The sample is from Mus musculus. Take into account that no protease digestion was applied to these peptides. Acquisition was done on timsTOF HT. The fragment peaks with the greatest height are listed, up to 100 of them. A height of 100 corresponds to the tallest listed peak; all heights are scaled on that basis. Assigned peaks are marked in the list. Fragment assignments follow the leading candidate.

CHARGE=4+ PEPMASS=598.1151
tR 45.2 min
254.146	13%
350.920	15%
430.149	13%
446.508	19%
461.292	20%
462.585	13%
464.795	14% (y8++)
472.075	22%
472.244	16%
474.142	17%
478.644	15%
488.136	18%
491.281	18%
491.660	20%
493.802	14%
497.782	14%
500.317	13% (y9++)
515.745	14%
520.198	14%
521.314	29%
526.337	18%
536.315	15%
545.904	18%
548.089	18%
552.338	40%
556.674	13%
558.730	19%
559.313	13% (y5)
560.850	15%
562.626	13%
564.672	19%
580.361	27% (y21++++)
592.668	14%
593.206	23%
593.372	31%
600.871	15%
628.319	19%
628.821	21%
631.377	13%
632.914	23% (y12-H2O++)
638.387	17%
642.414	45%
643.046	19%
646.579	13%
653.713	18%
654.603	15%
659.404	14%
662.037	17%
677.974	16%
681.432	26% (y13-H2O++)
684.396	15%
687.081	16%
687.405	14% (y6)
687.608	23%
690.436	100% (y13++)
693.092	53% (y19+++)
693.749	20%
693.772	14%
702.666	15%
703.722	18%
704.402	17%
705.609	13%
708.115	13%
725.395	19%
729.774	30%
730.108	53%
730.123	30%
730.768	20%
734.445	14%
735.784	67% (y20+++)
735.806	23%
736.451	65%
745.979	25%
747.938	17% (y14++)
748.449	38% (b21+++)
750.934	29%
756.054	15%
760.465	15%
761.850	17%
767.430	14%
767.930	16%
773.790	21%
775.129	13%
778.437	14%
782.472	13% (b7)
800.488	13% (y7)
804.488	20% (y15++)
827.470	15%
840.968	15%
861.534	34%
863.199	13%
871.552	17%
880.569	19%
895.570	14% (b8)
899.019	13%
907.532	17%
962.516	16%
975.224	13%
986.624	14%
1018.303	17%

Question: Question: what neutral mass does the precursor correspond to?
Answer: Applying (m/z − 1.00728) × 4 yields 2388.431 Da.

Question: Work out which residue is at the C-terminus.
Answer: K (lysine).

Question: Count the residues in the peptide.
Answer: Peptide length = 22 residues.

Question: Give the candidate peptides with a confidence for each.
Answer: ALQDLKLLDPGIIAKLKIPDSK
Conf.: 0.99